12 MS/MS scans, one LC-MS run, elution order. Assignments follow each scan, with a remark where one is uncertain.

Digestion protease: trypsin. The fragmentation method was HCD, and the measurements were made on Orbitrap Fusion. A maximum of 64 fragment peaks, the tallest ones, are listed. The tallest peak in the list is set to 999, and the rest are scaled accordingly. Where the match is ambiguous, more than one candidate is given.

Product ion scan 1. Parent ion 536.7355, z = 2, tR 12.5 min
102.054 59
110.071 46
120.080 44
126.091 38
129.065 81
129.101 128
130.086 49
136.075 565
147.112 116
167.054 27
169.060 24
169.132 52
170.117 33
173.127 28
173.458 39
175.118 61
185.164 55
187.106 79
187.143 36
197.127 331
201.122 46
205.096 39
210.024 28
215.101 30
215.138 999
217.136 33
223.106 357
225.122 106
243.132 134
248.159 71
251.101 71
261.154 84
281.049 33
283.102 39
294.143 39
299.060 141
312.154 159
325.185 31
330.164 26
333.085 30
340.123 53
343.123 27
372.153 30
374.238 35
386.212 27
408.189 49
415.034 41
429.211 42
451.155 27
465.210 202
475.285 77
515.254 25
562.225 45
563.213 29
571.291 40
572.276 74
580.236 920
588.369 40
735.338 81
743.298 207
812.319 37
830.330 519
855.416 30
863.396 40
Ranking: no confident match

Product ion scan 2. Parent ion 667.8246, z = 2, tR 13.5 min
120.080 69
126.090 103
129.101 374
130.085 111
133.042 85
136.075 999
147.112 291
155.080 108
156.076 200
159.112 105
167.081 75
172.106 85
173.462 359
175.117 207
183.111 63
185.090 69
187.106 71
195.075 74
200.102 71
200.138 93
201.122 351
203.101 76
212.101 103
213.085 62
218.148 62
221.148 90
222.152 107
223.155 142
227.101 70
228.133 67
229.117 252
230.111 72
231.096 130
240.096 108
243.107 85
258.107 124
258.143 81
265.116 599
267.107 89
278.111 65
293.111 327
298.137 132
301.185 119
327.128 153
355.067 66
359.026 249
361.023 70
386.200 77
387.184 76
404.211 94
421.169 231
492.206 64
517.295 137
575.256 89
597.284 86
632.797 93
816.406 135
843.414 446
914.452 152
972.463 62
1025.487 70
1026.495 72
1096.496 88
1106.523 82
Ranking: unknown

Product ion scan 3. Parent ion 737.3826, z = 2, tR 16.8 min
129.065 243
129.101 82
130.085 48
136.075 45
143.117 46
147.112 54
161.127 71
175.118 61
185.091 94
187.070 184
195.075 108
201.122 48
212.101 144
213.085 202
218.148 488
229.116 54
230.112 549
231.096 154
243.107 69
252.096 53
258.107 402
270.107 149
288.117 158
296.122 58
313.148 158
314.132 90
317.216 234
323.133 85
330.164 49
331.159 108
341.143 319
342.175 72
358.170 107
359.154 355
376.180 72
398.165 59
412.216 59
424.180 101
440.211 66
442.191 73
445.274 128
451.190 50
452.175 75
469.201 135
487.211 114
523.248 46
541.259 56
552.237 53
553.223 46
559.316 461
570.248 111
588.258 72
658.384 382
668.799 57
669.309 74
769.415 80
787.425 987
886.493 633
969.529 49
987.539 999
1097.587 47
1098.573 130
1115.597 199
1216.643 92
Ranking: unknown

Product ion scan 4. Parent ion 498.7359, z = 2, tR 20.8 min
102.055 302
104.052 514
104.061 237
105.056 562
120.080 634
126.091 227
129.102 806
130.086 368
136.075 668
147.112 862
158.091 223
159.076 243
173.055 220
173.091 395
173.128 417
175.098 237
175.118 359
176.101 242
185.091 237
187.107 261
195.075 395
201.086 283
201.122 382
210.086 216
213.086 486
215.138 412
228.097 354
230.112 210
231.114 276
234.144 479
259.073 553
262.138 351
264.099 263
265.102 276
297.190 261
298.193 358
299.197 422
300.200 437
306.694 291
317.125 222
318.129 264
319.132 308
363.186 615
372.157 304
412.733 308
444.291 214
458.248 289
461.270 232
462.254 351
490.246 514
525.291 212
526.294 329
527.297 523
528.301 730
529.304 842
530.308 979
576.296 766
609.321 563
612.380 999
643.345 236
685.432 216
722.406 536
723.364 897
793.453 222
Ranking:
  DGTFDNLSK 90%
Mods: none
Intensity explained: 20%
Matched peaks: 120.080 -> imm. F; 129.102 -> y1-H2O; 130.086 -> y1-NH3; 147.112 -> y1; 173.055 -> b2; 234.144 -> y2; 461.270 -> y4; 576.296 -> y5; 723.364 -> y6

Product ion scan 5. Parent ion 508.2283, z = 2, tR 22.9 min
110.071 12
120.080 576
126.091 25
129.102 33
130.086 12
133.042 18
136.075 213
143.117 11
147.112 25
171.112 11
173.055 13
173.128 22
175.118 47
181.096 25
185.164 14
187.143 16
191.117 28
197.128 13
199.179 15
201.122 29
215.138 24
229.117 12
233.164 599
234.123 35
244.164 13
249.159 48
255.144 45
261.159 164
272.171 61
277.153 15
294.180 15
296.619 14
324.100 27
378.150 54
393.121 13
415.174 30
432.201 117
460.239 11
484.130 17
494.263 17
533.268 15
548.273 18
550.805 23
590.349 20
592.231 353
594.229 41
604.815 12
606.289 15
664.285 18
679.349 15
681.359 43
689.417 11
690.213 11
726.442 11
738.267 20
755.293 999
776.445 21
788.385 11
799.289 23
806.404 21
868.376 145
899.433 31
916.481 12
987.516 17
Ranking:
  FLYC(+57.02)C(+57.02)PR 95%
Mods: carbamidomethylation on C4 and carbamidomethylation on C5
Intensity explained: 81%
Matched peaks: 120.080 -> imm. F; 133.042 -> imm. C(cam); 136.075 -> imm. Y; 175.118 -> y1; 233.164 -> a2; 249.159 -> int(LY-CO); 255.144 -> y2-NH3; 261.159 -> b2; 272.171 -> y2; 277.153 -> int(LY); 296.619 -> y4^2; 324.100 -> int(YC(+57.02)); 378.150 -> y5^2; 415.174 -> y3-NH3; 432.201 -> y3; 484.130 -> int(YC(+57.02)C(+57.02)); 592.231 -> y4; 738.267 -> y5-NH3; 755.293 -> y5; 868.376 -> y6

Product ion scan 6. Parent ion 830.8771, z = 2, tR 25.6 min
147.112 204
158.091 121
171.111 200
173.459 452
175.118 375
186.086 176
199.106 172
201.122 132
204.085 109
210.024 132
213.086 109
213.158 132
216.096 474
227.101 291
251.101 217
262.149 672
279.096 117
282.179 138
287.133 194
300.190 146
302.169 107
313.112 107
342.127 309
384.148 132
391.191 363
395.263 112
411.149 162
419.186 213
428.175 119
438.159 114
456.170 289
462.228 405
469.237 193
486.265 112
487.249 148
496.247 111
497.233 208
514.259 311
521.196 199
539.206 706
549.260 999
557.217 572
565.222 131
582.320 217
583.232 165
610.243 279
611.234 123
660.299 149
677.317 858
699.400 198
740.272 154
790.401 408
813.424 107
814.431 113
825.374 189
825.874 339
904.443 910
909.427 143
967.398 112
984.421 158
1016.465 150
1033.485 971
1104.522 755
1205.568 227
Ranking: not identified

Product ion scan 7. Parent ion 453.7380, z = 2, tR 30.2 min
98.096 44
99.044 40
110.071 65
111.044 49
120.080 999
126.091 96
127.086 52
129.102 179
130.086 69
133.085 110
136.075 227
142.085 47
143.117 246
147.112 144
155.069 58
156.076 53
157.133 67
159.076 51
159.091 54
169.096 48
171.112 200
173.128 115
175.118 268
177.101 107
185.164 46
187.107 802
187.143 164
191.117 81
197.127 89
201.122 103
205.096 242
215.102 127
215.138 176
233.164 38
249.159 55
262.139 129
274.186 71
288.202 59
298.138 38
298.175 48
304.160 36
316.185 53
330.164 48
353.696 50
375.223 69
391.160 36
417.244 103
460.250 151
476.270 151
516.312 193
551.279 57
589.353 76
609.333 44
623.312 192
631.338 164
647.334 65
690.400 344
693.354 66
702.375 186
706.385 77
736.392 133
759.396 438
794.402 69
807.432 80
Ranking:
  FGADVLER 98%
Mods: none
Intensity explained: 32%
Matched peaks: 120.080 -> imm. F; 175.118 -> y1; 177.101 -> a2; 205.096 -> b2; 304.160 -> y2; 391.160 -> b4; 417.244 -> y3; 516.312 -> y4; 631.338 -> y5; 702.375 -> y6; 759.396 -> y7

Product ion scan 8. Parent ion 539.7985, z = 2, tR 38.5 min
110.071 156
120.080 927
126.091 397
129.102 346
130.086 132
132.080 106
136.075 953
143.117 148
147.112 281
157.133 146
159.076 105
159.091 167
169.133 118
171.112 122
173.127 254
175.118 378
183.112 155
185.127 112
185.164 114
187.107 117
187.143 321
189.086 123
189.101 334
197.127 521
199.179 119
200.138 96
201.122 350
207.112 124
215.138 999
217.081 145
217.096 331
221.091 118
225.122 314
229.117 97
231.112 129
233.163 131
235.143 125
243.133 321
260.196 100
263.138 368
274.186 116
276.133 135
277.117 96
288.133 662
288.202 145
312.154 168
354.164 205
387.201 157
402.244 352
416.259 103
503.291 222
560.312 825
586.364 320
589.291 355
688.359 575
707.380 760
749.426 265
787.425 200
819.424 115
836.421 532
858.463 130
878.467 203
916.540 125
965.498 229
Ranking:
  ISEYVAQLR 95%
Mods: none
Intensity explained: 20%
Matched peaks: 136.075 -> imm. Y; 173.127 -> a2; 175.118 -> y1; 183.112 -> b2-H2O; 201.122 -> b2; 288.202 -> y2; 312.154 -> b3-H2O; 416.259 -> y3; 586.364 -> y5; 749.426 -> y6; 878.467 -> y7; 965.498 -> y8

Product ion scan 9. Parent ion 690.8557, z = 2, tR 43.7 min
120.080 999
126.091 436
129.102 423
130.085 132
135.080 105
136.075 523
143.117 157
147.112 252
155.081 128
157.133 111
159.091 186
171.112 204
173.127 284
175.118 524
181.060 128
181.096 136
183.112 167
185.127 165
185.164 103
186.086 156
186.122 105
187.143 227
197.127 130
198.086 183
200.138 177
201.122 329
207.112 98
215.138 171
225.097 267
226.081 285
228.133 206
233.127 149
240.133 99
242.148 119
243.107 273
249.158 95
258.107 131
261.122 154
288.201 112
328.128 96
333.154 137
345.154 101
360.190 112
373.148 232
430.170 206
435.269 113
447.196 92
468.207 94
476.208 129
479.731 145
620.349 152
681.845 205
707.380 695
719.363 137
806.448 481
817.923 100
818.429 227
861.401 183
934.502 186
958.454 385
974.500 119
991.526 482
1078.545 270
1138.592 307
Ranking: no confident match

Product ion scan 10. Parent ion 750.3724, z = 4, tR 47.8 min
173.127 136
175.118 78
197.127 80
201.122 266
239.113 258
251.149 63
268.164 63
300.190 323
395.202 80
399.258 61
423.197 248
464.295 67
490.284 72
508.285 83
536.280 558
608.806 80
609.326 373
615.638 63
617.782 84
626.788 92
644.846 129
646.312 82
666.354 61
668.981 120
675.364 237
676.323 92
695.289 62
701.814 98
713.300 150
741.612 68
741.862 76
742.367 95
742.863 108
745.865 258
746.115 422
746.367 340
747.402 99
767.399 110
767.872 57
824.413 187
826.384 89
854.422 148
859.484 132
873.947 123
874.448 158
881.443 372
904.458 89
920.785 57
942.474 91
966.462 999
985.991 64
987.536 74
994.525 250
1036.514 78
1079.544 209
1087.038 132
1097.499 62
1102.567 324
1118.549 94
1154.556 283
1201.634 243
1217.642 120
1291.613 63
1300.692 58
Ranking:
  HTC(+57.02)GGSLITTSHVLTAAHC(+57.02)INTNLTYR 99%
Mods: carbamidomethylation on C3 and carbamidomethylation on C19
Intensity explained: 44%
Matched peaks: 175.118 -> y1; 239.113 -> b2; 615.638 -> b18^3; 617.782 -> b12-H2O^2; 626.788 -> b12^2; 646.312 -> y10^2; 666.354 -> y5; 668.981 -> b19^3; 676.323 -> b13^2; 695.289 -> b7-H2O; 713.300 -> b7; 745.865 -> precursor-H2O^4; 746.115 -> precursor-NH3^4; 746.367 -> precursor-NH3^4 isotope; 767.399 -> y6; 767.872 -> y13^2; 824.413 -> y14^2; 826.384 -> b8; 854.422 -> b17^2; 873.947 -> y15^2; 874.448 -> y15^2 isotope; 881.443 -> y7; 920.785 -> y25^3; 942.474 -> y16^2; 985.991 -> y17^2; 994.525 -> y8; 1036.514 -> y18^2; 1087.038 -> y19^2; 1097.499 -> b11-H2O; 1154.556 -> y9; 1291.613 -> y10

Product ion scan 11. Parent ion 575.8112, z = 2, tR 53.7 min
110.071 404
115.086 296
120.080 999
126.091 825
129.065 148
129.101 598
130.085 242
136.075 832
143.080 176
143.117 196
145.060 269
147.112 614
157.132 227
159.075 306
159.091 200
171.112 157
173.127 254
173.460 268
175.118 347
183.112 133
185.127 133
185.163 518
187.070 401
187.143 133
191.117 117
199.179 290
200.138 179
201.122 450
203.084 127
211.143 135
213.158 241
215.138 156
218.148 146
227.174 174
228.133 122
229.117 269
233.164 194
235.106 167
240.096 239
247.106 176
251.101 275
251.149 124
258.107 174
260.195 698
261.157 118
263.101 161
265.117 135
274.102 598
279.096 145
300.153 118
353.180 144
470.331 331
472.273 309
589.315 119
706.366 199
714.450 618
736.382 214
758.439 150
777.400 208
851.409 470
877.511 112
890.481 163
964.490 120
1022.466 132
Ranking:
  SGEYPFPLIK 90%
Mods: none
Intensity explained: 33%
Matched peaks: 120.080 -> imm. F; 129.101 -> y1-H2O; 130.085 -> y1-NH3; 136.075 -> imm. Y; 145.060 -> b2; 147.112 -> y1; 260.195 -> y2; 274.102 -> b3; 470.331 -> y4; 714.450 -> y6; 877.511 -> y7

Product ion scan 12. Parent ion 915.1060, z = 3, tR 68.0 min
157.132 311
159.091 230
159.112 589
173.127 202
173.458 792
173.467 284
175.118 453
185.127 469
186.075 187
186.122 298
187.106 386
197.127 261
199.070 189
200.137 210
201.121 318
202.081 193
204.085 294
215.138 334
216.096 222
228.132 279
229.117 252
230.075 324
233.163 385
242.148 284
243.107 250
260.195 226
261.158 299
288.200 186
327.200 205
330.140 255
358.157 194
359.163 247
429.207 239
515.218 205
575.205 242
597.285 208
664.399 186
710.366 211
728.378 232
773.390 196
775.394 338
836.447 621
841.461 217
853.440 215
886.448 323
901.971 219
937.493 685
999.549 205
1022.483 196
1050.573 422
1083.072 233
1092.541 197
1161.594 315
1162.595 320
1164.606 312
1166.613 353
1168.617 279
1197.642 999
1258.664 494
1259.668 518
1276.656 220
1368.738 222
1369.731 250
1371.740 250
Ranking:
  NSNQADQTC(+57.02)VSQNVFLTGDLYQIK 90%
Mods: carbamidomethylation on C9
Intensity explained: 18%
Matched peaks: 202.081 -> b2; 260.195 -> y2; 515.218 -> b5; 664.399 -> y5; 836.447 -> y7; 937.493 -> y8; 1050.573 -> y9; 1197.642 -> y10